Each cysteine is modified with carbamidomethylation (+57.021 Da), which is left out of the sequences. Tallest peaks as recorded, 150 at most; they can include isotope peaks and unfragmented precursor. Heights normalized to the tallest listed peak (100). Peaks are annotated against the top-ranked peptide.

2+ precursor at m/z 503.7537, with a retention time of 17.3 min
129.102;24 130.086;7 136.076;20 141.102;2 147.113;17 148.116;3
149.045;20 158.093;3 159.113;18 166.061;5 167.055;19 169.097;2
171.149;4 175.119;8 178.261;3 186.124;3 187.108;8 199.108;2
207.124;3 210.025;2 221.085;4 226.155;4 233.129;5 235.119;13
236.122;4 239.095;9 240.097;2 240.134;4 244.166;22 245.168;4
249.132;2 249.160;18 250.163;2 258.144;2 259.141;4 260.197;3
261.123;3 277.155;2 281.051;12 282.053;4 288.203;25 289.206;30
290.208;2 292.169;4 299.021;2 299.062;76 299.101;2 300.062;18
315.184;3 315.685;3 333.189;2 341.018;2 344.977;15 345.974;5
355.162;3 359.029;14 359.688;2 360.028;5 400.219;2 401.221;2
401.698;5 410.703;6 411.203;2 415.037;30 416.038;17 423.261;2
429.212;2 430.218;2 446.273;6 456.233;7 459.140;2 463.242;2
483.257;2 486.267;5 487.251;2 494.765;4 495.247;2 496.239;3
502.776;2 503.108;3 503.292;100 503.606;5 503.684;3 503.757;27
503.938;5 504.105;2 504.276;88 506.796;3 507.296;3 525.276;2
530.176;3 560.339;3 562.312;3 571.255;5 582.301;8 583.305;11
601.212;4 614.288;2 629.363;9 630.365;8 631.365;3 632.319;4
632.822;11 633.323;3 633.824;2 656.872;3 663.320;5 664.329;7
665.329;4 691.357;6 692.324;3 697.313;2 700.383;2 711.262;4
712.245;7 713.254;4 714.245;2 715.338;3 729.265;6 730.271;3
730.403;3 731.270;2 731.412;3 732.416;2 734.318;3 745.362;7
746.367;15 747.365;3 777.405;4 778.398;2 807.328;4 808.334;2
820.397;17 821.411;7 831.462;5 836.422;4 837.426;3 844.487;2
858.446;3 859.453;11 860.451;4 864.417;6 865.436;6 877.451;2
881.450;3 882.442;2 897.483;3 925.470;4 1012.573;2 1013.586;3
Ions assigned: 147.113 y1; 463.242 y3; 562.312 y4; 691.357 y5; 820.397 y6; 410.703 y6++; 187.108 b2; 129.102 y1-H2O; 130.086 y1-NH3; 401.698 y6-H2O++; 169.097 b2-H2O; 159.113 a2; 503.757 p++; 148.116 y1 13C; 411.203 y6++ 13C
Peptide matches:
1. SVEEVCRK [80%]
2. another sequence or form [20%]
Observed mass: 1005.493 Da

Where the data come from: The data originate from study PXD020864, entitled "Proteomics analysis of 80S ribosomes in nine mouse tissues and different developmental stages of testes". The sample derives from Mus musculus. Conditions of this sample: material: brain; time: adult; extract: 80S ribosome (monosome) proteins. Protein digestion was performed with trypsin. Instrument: Orbitrap Fusion Lumos, HCD.